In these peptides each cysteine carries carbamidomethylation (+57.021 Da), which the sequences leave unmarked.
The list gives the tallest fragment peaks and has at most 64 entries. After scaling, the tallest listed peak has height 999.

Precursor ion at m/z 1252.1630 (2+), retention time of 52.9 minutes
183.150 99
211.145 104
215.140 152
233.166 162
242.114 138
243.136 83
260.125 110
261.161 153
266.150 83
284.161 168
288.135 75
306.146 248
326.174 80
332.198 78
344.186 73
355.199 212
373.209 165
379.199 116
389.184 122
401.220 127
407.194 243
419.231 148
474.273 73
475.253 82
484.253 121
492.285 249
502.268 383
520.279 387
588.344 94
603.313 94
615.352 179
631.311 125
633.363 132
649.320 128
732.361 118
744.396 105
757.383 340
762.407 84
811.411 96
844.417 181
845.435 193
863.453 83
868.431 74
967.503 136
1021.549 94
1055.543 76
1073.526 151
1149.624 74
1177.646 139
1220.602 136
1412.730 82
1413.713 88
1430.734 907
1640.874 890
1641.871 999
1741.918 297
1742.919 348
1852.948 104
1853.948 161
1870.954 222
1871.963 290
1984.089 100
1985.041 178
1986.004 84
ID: LTSAFIETPIPLFTQSHGVSLSTG
Confidence: probable, 90%
Modifications: none
Monoisotopic mass: 2502.3006 Da
Matched intensity: 79%
Residues whose order the peaks leave open: L1-T2, S3-A4, P9-I10, P11-L12, T14-Q15, H17-G24
Ions assigned:
183.150 99 int. PI-CO
211.145 104 int. PI
215.140 152 b2
233.166 162 int. FI-CO
242.114 138 int. TSA-H2O
243.136 83 int. IE
260.125 110 int. TSA
261.161 153 int. FI
266.150 83 unknown
284.161 168 b3-H2O
288.135 75 int. SAF-H2O
306.146 248 int. SAF
326.174 80 int. IET-H2O
332.198 78 int. AFI
344.186 73 int. IET
355.199 212 b4-H2O
373.209 165 b4
379.199 116 unknown
389.184 122 unknown
401.220 127 unknown
407.194 243 int. TSAF
419.231 148 int. SAFI
474.273 73 unknown
475.253 82 unknown
484.253 121 unknown
492.285 249 a5
502.268 383 b5-H2O
520.279 387 b5
588.344 94 unknown
603.313 94 unknown
615.352 179 b6-H2O
631.311 125 unknown
633.363 132 b6
649.320 128 unknown
732.361 118 unknown
744.396 105 b7-H2O
757.383 340 y8
762.407 84 b7
811.411 96 unknown
844.417 181 y9
845.435 193 unknown
863.453 83 b8
868.431 74 unknown
967.503 136 unknown
1021.549 94 unknown
1055.543 76 b20-NH3 2+
1073.526 151 y11
1149.624 74 unknown
1177.646 139 unknown
1220.602 136 y12
1412.730 82 y14-H2O
1413.713 88 y14-NH3
1430.734 907 y14
1640.874 890 y16
1641.871 999 y16 M+1
1741.918 297 y17
1742.919 348 y17 M+1
1852.948 104 y18-H2O
1853.948 161 y18-NH3
1870.954 222 y18
1871.963 290 y18 M+1
1984.089 100 unknown
1985.041 178 unknown
1986.004 84 unknown

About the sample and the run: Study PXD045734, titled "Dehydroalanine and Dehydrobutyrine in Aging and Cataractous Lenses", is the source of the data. The specimen is from Homo sapiens. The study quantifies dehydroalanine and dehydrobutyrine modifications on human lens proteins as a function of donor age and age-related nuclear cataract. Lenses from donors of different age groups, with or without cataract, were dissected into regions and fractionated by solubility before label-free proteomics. Conditions of this sample: material: lens fiber cells; extract: urea-insoluble fraction; lens region: outer nucleus. The protease here was trypsin. Tandem mass spectra were obtained on Q Exactive by means of HCD fragmentation.